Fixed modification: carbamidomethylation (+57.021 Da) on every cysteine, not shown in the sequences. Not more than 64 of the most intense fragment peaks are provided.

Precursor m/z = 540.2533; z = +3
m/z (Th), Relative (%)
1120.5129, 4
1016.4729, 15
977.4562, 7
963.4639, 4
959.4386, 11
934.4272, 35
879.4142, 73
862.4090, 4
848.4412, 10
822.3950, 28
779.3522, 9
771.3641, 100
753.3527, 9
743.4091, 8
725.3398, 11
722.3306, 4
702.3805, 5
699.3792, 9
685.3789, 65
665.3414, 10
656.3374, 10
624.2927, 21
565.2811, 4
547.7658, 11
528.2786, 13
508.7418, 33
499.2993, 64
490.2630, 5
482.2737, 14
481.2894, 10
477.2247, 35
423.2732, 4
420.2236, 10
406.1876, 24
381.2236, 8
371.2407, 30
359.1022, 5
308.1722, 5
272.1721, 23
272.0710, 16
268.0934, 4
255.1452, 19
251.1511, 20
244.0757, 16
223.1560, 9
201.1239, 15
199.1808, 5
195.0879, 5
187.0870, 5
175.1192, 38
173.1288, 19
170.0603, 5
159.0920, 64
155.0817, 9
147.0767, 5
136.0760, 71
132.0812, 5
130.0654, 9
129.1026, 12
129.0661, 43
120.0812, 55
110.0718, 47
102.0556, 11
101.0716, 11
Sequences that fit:
1. Q(deam)CSILHGPTFAACR	very strong
Molecular formula: C68H107N21O21S2 | Precursor error: -0.7 ppm | Cleavages seen: 10 of 13 | Taxon: Homo sapiens | Order not fixed by the main ion series: Q1-C2, S3-I4, A12-C13
Assigned peaks:
mz,ion
102.0556,a1
110.0718,immonium H
120.0812,immonium F
175.1192,y1
272.0710,b2-H2O
308.1722,int(LHG)
359.1022,b3-H2O
406.1876,y3
477.2247,y4
508.7418,y9 2+
565.2811,y10 2+
624.2927,y5
656.3374,y12-H2O 2+
665.3414,y12 2+
722.3306,b6-H2O
725.3398,y6
779.3522,b7-H2O
822.3950,y7
879.4142,y8
977.4562,b9-H2O
1016.4729,y9
Looks chimeric with: ERIEQDYWQVPR [z=3] - y2 272.1721, y3 371.2407, y4 499.2993, b4 528.2786, y5 685.3789, b6 771.3641, y6 848.4412, b7 934.4272, y7 963.4639, b8 1120.5129

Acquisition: Sample species: Homo sapiens. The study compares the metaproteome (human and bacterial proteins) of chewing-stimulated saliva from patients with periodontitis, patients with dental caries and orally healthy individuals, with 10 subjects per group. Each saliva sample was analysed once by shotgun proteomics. Sample details: material: stimulated saliva; extract: LysC and trypsin digest; method: nano-LC C18 reversed phase, Q Exactive HF, top12 DDA HCD. Protease used: trypsin. The technique used to fragment the peptides was HCD.